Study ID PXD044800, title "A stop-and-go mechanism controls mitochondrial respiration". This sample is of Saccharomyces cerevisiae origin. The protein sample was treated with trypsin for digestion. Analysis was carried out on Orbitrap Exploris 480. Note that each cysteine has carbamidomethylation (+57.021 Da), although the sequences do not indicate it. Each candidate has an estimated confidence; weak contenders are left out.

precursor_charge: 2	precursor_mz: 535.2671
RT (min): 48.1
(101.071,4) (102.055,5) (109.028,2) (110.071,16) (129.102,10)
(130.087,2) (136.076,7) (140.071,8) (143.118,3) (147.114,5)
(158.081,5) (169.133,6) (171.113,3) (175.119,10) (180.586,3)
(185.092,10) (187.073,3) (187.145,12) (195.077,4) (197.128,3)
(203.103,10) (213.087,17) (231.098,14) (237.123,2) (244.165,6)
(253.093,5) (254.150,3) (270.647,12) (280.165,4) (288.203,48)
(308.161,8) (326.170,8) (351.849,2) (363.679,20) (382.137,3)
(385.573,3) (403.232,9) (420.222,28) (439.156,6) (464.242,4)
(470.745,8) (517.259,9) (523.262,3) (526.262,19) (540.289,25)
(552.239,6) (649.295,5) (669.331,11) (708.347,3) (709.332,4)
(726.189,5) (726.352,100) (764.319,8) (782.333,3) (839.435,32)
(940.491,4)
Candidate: ETIGEHDLR [0.99]
Mods: none
Calculated monoisotopic mass: 1068.5200 Da
Precursor mass error: -0.3 ppm
Share of listed intensity explained: 77%
Bonds covered: 8 of 8
Source protein: Carnitine O-acetyltransferase, mitochondrial (CAT2, P32796)
Position in protein: 444-452
Observed mass: 1068.520 Da
Order taken from the database: none
Peak annotations: y1 at 175.119 | y2 at 288.203 | y3 at 403.232 | y4 at 540.289 | y4++ at 270.647 | y5 at 669.331 | y6 at 726.352 | y6++ at 363.679 | y7 at 839.435 | y7++ at 420.222 | y8 at 940.491 | y8++ at 470.745 | b2 at 231.098 | b7 at 782.333 | y4-NH3 at 523.262 | y6-H2O at 708.347 | y6-NH3 at 709.332 | b2-H2O at 213.087 | b3-H2O at 326.170 | b6-H2O at 649.295 | b7-H2O at 764.319 | a1 at 102.055 | a2 at 203.103 | parent-H2O++ at 526.262 | internal-IG-CO at 143.118 | internal-IG at 171.113 | internal-GE at 187.073 | internal-HD at 253.093 | internal-EHD at 382.137 | internal-GEHD at 439.156 | imm(H) at 110.071